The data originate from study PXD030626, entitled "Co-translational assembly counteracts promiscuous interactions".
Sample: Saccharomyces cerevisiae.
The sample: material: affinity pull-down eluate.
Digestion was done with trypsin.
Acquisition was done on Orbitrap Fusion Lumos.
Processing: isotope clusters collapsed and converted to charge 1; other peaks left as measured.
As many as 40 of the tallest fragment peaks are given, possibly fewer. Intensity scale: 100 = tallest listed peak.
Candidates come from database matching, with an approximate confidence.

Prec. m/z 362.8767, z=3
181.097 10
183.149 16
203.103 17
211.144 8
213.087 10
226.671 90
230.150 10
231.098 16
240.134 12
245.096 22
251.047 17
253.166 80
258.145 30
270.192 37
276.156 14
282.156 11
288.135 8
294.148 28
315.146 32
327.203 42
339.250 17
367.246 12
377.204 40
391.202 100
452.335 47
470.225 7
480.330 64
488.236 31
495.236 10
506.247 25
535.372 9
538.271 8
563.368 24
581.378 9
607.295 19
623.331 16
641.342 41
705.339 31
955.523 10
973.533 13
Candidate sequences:
* IRPLTETEK - 0.99
Modifications: none; Chemical formula: C47H83N13O16; Monoisotopic mass: 1085.6081 Da; Explained intensity: 52%; Bond coverage: 7 of 8; Protein match: Nucleolar complex-associated protein 3 (NOC3, Q07896); Position in protein: 194-202; Taxon: Saccharomyces cerevisiae
Peaks accounted for: 253.17 [b2-NH3]; 480.33 [b4]; 452.34 [a4]; 377.20 [y3]; 270.19 [b2]; 488.24 [y4-H2O]; 258.15 [y2-H2O]; 506.25 [y4]; 563.37 [b5-H2O]; 607.30 [y5]; 339.25 [a3]; 203.10 [internal TE-CO]; 183.15 [internal PL-CO]; 231.10 [internal TE]; 276.16 [y2]; 973.53 [y8]; 367.25 [b3]; 955.52 [y8-H2O]; 213.09 [internal TE-H2O]; 581.38 [b5]; 211.14 [internal PL]